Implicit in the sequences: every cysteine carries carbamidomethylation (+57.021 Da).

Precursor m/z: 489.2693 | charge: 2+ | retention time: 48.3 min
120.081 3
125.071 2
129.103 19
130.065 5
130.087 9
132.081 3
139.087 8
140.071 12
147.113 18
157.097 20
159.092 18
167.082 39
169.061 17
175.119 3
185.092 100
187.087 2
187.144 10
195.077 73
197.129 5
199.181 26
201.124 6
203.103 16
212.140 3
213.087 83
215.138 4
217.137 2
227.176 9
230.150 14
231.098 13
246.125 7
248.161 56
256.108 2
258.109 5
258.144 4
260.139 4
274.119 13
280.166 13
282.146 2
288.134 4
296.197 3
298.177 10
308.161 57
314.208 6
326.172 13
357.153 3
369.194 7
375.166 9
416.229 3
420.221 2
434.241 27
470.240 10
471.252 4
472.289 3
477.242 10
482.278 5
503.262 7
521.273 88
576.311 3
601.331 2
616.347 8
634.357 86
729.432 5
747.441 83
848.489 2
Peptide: [+42.0106]-STLISWTK - 0.99
Monoisotopic mass: 976.5229 Da; Mass error: +1.1 ppm; Intensity explained: 61%; Cleavages seen: 7 of 7; Neutral mass: 976.524 Da; Order not shown by the fragments: none
Fragment ions: y1-H2O = 129.10, y1-NH3 = 130.09, y1 = 147.11, W immonium = 159.09, int(TL-CO) = 187.14, int(TL-H2O) = 197.13, int(LI-CO) = 199.18, int(IS) = 201.12, a2 = 203.10, b2-H2O = 213.09, int(TL) = 215.14, int(LI) = 227.18, y2-H2O = 230.15, b2 = 231.10, int(SW-CO) = 246.13, y2 = 248.16, int(SW-H2O) = 256.11, int(WT-CO) = 260.14, int(SW) = 274.12, int(WT) = 288.13, int(LIS-H2O) = 296.20, int(LIS) = 314.21, b3-H2O = 326.17, int(SWT-H2O) = 357.15, int(SWT) = 375.17, y3-H2O = 416.23, y3 = 434.24, y4-H2O = 503.26, y4 = 521.27, y5-H2O = 616.35, y5 = 634.36, y6-H2O = 729.43, y6 = 747.44, y7 = 848.49

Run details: Sample species: Homo sapiens. Proteins were subjected to digestion with trypsin. Method used for fragmentation: HCD.